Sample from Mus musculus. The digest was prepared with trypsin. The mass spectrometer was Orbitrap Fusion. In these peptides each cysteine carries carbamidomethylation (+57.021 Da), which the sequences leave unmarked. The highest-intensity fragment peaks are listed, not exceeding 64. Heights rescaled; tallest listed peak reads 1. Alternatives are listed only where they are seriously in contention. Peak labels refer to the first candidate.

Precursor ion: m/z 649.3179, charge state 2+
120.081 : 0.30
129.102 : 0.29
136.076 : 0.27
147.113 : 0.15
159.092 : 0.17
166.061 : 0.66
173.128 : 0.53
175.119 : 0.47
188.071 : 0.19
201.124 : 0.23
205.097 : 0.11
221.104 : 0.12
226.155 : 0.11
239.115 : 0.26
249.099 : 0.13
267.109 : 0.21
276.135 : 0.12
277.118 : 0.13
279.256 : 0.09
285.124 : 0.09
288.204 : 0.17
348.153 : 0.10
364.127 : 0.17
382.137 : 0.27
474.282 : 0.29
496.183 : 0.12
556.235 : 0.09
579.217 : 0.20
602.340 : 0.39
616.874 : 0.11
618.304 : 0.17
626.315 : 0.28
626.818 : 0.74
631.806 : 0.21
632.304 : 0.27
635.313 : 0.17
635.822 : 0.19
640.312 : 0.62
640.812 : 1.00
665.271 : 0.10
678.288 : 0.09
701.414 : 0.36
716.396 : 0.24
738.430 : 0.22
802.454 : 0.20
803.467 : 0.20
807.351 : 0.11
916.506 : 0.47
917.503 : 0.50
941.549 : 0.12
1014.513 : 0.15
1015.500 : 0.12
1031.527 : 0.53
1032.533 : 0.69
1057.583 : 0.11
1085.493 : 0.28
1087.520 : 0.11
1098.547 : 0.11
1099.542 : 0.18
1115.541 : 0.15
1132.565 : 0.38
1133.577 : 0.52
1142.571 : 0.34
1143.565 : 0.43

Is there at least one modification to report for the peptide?
Yes, record formylation on the N-terminus.

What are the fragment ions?
immonium W (159.092), b_1 (166.061), int. TV-CO (173.128), y_1 (175.119), int. TV (201.124), a_2 (239.115), b_2-H2O (249.099), b_2 (267.109), y_2 (288.204), b_3-H2O (364.127), b_3 (382.137), y_3 (474.282), b_4 (496.183), b_5-H2O (579.217), y_4 (602.340), parent-H2O 2+ (640.312), parent-NH3 2+ (640.812), b_6-H2O (678.288), y_5 (701.414), y_6 (802.454), y_7 (916.506), y_7 isotope (917.503), y_8-NH3 (1014.513), y_8 (1031.527), y_9-NH3 (1115.541), y_9 (1132.565), y_9 isotope (1133.577)

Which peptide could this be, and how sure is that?
[Formyl]-HTDNTVQWLR [highly likely, 90%]

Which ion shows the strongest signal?
The m/z 640.812 peak is parent-NH3 2+, meaning the whole peptide after loss of ammonia.

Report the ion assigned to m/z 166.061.
That peak, m/z 166.061, is b_1: the first residue (H), charge 1+.

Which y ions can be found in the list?
y1, y2, y3, y4, y5, y6, y7, y8 and y9.

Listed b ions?
b1, b2, b3 and b4.